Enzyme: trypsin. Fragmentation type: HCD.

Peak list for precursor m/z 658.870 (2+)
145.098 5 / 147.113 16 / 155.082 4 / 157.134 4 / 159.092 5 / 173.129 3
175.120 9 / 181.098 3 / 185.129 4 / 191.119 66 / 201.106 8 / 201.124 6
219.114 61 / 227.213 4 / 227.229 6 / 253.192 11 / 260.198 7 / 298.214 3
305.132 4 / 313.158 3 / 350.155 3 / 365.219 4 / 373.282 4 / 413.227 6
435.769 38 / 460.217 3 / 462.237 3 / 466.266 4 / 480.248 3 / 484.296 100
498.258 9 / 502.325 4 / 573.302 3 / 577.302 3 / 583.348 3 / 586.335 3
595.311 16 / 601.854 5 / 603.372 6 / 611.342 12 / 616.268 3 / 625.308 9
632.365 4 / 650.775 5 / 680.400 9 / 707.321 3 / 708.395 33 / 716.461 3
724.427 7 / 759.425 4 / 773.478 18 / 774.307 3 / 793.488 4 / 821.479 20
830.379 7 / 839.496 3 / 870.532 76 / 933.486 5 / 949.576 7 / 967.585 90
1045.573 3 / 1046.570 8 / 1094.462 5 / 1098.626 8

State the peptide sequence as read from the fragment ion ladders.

The uncharged mass of the precursor at m/z 658.870 (2+) is 1315.725 Da.

From a start of water plus a proton (19.018), the y ions read from the C-terminal end:
y1 147.113: +128.095 = K
y2 260.198: +113.085 = L/I
y3 373.282: +113.084 = L/I
y4 502.325: +129.043 = E
y5 603.372: +101.047 = T
y6 716.461: +113.089 = L/I
y7 773.478: +57.017 = G
y8 870.532: +97.054 = P
y9 967.585: +97.053 = P
y10 1098.626: +131.041 = M
The whole peptide (MH+) lies 218.11 above the last y ion, matching a gap that could be A + F

In the b series, reading runs from the N-terminus and begins at a proton (1.007):
b2 219.114: +218.107 = a gap that could be A + F
b3 350.155: +131.041 = M

So far the sequence reads [218.107 Da]MPPGLTELLK, with masses in place of the unread parts. I and L are not distinguished.

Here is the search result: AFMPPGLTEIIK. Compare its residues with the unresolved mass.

AF accounts for the 218.107 gap (calc. 218.106).
The peptide's calculated mass is 1315.721 Da.

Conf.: 99%
Interpreted peaks: 147.113 y1, 155.082 internal PG, 191.119 a2, 219.114 b2, 260.198 y2, 350.155 b3, 365.219 internal PPGL, 373.282 y3, 435.769 y8++, 466.266 internal PPGLT, 484.296 y9++, 498.258 internal PGLTE, 502.325 y4, 595.311 internal PPGLTE, 603.372 y5, 611.342 internal PGLTEI, 716.461 y6, 773.478 y7, 870.532 y8, 949.576 y9-H2O, 967.585 y9, 1098.626 y10